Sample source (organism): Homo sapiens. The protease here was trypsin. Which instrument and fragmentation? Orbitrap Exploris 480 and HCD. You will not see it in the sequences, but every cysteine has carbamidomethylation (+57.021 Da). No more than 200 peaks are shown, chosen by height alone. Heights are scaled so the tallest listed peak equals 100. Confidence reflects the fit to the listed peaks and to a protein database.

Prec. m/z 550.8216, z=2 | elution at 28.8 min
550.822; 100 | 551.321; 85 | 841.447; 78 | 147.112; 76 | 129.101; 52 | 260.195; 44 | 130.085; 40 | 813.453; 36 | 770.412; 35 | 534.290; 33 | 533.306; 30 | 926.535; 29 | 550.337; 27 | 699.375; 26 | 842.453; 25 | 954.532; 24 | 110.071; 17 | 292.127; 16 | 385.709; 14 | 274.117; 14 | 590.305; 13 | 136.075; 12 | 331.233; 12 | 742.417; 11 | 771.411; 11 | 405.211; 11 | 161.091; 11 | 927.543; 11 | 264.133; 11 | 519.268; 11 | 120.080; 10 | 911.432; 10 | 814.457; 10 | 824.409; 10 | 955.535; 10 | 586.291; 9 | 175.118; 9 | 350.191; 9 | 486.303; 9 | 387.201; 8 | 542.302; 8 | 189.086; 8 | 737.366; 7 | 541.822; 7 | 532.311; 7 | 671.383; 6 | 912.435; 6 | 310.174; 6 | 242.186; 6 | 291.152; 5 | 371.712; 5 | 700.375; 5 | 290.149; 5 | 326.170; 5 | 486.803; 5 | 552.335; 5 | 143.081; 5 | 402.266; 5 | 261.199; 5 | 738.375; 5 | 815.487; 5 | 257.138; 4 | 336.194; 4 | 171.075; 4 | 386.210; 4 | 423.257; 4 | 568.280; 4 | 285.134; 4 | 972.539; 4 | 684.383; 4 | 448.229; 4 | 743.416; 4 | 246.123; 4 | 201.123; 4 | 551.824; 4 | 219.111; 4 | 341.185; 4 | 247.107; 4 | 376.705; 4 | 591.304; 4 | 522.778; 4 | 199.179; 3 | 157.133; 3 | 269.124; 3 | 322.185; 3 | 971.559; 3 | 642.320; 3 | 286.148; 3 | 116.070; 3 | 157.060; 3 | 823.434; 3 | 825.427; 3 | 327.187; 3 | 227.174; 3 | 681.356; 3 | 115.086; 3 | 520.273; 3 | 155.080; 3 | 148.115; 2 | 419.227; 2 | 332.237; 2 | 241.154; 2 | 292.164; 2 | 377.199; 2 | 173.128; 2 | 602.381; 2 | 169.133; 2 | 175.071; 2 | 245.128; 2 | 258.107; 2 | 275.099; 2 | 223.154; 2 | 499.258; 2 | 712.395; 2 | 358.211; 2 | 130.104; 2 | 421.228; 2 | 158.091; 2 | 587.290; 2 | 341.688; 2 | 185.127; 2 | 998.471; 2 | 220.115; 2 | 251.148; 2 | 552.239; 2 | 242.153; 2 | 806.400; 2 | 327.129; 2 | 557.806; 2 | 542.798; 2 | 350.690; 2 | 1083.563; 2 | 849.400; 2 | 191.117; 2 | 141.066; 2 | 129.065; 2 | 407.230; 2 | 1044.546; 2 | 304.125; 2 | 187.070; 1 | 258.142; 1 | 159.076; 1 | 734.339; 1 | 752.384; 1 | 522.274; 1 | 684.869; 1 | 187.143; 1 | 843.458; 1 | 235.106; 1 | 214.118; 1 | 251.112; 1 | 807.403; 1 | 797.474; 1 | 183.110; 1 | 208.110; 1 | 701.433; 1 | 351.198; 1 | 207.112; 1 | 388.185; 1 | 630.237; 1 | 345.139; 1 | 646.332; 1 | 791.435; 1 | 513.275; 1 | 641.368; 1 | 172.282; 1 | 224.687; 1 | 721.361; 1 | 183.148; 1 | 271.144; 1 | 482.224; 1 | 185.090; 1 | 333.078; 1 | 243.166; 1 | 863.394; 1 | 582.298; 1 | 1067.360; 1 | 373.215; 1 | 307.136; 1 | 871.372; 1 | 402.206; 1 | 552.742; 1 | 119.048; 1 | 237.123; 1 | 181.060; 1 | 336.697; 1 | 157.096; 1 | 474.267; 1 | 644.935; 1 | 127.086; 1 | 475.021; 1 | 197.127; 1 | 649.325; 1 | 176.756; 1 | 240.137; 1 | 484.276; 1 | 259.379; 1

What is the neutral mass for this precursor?
A neutral mass of 1099.629 Da follows from (m/z − 1.00728) × 2.

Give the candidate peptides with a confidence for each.
ERGGVSLAALK (firm, 99%)

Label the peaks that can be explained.
- internal AA-CO, 115.086
- y1-H2O, 129.101
- y1-NH3, 130.085
- y1-H2O isotope, 130.104
- internal AA, 143.081
- y1, 147.112
- y1 isotope, 148.115
- internal GV, 157.096
- internal LA-CO, 157.133
- internal SL-CO, 173.128
- internal SL-H2O, 183.110
- internal LA, 185.127
- internal SL, 201.123
- internal GGV, 214.118
- y2-H2O, 242.186
- y2-NH3, 243.166
- y2, 260.195
- y2 isotope, 261.199
- b2-NH3, 269.124
- b6-NH3++, 285.134
- b2, 286.148
- y3, 331.233
- y3 isotope, 332.237
- b7-H2O++, 341.185
- b7-H2O++ isotope, 341.688
- b7++, 350.191
- b7++ isotope, 350.690
- b8-H2O++, 376.705
- b8-NH3++, 377.199
- b8++, 385.709
- b8++ isotope, 386.210
- y4, 402.266
- b9++, 421.228
- y10++, 486.303
- y10++ isotope, 486.803
- b5, 499.258
- precursor-H2O++, 541.822
- precursor++, 550.822
- precursor++ isotope, 551.321
- precursor++ 2nd isotope, 551.824
- b6-H2O, 568.280
- b6, 586.291
- b6 isotope, 587.290
- y6, 602.381
- a7, 671.383
- b7, 699.375
- b7 isotope, 700.375
- a8, 742.417
- a8 isotope, 743.416
- b8, 770.412
- b8 isotope, 771.411
- a9, 813.453
- a9 isotope, 814.457
- y9, 815.487
- b9-H2O, 823.434
- b9, 841.447
- b9 isotope, 842.453
- b9 2nd isotope, 843.458
- a10, 926.535
- a10 isotope, 927.543
- b10, 954.532
- b10 isotope, 955.535

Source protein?
Histone H1.1 (H1-1, Q02539), residues 56 to 66.

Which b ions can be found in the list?
b2, b5, b6, b7, b8, b9 and b10.

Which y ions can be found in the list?
y1, y2, y3, y4, y6, y9 and y10.